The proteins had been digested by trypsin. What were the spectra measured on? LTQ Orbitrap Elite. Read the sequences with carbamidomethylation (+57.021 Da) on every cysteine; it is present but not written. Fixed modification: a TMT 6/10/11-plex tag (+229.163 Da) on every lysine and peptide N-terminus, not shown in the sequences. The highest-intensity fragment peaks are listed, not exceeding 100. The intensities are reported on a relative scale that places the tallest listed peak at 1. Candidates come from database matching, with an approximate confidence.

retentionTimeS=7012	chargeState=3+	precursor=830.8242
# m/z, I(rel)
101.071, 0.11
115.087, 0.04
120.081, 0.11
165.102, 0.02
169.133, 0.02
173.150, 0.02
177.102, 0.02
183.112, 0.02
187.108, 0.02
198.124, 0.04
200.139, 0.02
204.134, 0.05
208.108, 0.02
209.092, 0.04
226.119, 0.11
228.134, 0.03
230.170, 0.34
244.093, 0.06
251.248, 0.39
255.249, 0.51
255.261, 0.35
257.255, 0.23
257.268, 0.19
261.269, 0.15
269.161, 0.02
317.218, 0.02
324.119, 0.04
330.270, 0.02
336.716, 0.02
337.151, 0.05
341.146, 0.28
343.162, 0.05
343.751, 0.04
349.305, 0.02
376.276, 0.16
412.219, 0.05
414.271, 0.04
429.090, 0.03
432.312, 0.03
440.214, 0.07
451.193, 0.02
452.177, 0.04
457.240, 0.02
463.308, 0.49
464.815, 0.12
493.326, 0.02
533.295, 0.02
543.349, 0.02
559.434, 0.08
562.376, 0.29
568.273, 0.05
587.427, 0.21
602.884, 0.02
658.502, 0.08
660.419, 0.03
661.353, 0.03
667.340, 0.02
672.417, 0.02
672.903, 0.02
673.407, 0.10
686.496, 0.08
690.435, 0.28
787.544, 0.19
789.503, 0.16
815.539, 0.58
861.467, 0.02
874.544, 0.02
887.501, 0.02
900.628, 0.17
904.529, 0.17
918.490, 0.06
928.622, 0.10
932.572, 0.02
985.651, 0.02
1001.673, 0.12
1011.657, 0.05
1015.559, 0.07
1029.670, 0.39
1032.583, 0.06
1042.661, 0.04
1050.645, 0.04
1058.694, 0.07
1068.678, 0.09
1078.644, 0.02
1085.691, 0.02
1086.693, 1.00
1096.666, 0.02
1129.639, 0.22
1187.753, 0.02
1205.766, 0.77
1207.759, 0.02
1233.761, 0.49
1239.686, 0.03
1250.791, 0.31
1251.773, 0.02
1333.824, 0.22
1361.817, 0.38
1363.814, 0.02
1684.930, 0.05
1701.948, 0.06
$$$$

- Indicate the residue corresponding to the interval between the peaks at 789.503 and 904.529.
  Observed difference: 115.026. Matching residue: aspartate (D). Residue mass: 115.027.

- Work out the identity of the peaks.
  376.276 y1 +K, 463.308 y2 +S, 562.376 y3 +V, 690.435 y4 +Q, 789.503 y5 +V, 904.529 y6 +D, 1032.583 y7 +Q, 1129.639 y8 +P, 587.427 b1 +K, 686.496 b2 +V, 343.751 b2++, 815.539 b3 +E, 928.622 b4 +L, 464.815 b4++, 1029.670 b5 +T, 1086.693 b6 +G, 1233.761 b7 +F, 1361.817 b8 +Q, 1701.948 b11 +PQD, 673.407 y4-NH3, 336.716 y4-H2O++, 887.501 y6-NH3, 1015.559 y7-NH3, 1239.686 y9-H2O, 1011.657 b5-H2O, 1068.678 b6-H2O, 672.903 b8-NH3++, 1684.930 b11-NH3, 559.434 a1, 658.502 a2, 787.544 a3, 900.628 a4, 1001.673 a5, 1058.694 a6, 1205.766 a7, 1333.824 a8, 187.108 internal-VS, 198.124 internal-QP-CO, 200.139 internal-VQ-CO, 226.119 internal-QP, 228.134 internal-VQ, 244.093 internal-QD, 341.146 internal-PQD, 343.162 internal-QDV, 440.214 internal-PQDV, 568.273 internal-PQDVQ, 667.340 internal-PQDVQV, 101.071 immonium Q, 120.081 immonium F, 230.170 whole tag

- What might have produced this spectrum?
  KVELTGFQPQDVQVSK
ID confidence: 99%

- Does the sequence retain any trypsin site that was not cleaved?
  1: after K1.

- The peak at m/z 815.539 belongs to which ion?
  The signal at m/z 815.539 corresponds to b3, namely the first 3 residues (KVE), charge 1+.

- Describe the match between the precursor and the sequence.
  The calculated m/z is 830.8227, so the error is +1.8 ppm.

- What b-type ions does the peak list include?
  b1, b2, b3, b4, b5, b6, b7, b8 and b11.